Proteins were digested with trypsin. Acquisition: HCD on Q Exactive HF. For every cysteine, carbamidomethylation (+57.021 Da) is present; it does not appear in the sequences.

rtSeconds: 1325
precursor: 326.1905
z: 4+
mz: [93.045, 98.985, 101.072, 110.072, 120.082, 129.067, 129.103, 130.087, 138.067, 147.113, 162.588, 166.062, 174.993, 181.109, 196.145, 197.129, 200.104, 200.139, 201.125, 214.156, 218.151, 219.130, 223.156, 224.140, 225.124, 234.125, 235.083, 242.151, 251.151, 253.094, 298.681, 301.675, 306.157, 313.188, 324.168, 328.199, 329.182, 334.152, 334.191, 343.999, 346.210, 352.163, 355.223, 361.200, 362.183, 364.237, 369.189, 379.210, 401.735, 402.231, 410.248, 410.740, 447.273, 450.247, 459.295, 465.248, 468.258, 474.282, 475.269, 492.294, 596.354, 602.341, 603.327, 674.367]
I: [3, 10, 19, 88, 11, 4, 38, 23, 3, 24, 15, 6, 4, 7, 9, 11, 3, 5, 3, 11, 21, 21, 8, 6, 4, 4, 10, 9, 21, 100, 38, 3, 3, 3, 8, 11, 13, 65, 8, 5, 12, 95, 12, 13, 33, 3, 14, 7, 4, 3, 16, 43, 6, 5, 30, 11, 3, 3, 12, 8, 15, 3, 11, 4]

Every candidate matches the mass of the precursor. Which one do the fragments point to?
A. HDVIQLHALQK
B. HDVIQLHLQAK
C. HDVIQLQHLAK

HDVIQLHLQAK, option B. How many b and y ions does each candidate match? 8 for A, 10 for B and 8 for C.

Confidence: secure, 99%
Peaks accounted for:
101.072,imm. Q
110.072,imm. H
129.103,y1-H2O
130.087,y1-NH3
147.113,y1
200.104,QA internal
200.139,y2-H2O
201.125,y2-NH3
214.156,IQ-CO internal
218.151,y2
223.156,LH-CO internal
235.083,b2-H2O
242.151,IQ internal
251.151,LH internal
253.094,b2
298.681,y5^2
313.188,LQA internal
324.168,a3
328.199,y3-H2O
329.182,y3-NH3
334.152,b3-H2O
346.210,y3
352.163,b3
355.223,y6^2
364.237,LHL internal
379.210,QLH internal
410.740,y7-NH3^2
450.247,HLQA internal
459.295,y4
465.248,b4
492.294,IQLH internal
596.354,y5